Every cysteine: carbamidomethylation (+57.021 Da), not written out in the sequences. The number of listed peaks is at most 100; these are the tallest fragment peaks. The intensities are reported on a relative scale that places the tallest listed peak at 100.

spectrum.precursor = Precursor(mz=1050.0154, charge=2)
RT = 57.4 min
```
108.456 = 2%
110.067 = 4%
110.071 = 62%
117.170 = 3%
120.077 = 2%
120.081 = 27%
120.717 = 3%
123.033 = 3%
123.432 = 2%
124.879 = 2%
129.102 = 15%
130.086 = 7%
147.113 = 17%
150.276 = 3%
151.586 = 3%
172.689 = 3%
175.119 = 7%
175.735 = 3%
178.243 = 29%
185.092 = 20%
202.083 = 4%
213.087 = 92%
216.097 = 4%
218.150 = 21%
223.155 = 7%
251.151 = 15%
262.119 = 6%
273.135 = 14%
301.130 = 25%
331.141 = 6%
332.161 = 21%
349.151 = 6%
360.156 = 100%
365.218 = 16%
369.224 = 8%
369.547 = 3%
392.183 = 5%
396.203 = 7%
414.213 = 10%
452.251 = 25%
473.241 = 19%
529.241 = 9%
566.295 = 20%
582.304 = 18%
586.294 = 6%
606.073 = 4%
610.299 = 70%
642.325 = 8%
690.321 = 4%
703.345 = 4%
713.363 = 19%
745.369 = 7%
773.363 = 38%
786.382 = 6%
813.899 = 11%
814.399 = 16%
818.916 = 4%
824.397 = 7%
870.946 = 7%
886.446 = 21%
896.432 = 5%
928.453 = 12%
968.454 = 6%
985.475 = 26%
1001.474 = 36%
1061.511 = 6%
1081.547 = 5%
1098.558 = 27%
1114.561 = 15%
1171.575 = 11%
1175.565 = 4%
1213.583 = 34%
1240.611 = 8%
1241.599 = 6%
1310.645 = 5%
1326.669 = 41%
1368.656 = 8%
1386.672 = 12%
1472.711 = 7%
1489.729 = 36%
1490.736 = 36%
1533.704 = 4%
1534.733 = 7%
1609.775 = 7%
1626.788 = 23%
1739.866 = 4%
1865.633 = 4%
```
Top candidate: [Delta:H(2)C(2)]-DAFLHYLDLGSQFNSFAK
Assignment confidence: more likely than not
Not ruled out: none found
Measured neutral mass: 2098.016 Da
Identified fragments:
110.071  imm. H
120.081  imm. F
129.102  y1-H2O
130.086  y1-NH3
147.113  y1
185.092  a2
202.083  internal NS
213.087  b2
216.097  internal SQ
218.150  y2
223.155  internal LH-CO
251.151  internal LH
262.119  internal FN
273.135  internal HY-CO
301.130  internal HY
331.141  internal FNS-H2O
332.161  a3
349.151  internal FNS
360.156  b3
365.218  y3
392.183  internal YLD
414.213  internal LHY
452.251  y4
473.241  b4
529.241  internal HYLD
566.295  y5
582.304  a5
586.294  b10²⁺
610.299  b5
713.363  y6
745.369  y13²⁺
773.363  b6
813.899  y14²⁺
814.399  y14²⁺ isotope
824.397  b14²⁺
886.446  b7
928.453  y8
968.454  y9-NH3
985.475  y9
1001.474  b8
1098.558  y10
1114.561  b9
1171.575  b10
1213.583  y11
1240.611  b11-H2O
1326.669  y12
1368.656  b12-H2O
1386.672  b12
1472.711  y13-NH3
1489.729  y13
1490.736  y13 isotope
1609.775  y14-NH3
1626.788  y14
1739.866  y15

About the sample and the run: Sample organism: Prevotella intermedia ATCC 25611 = DSM 20706. The digesting enzyme was trypsin. Instrument: Orbitrap Fusion Lumos, HCD.